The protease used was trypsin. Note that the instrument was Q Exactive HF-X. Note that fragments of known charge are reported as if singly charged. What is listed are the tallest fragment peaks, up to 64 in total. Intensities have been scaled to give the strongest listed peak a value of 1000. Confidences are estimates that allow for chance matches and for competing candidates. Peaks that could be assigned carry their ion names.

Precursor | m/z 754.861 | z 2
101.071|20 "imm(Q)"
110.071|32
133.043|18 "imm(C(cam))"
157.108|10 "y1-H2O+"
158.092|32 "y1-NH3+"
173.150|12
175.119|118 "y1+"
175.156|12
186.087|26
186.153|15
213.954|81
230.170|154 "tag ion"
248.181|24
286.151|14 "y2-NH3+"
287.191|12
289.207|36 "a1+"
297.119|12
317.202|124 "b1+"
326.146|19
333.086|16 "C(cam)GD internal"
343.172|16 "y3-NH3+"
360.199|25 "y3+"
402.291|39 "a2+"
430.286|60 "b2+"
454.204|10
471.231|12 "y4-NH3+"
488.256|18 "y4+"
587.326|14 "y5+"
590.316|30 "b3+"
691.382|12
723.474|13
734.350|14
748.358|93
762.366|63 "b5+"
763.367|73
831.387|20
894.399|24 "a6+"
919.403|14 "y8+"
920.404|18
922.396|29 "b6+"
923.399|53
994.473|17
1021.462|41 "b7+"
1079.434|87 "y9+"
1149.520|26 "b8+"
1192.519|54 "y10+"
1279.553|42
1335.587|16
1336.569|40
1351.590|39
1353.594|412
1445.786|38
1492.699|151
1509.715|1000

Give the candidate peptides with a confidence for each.
(tmt)-SIC(cam)GDC(cam)VQGQR - secure, 99%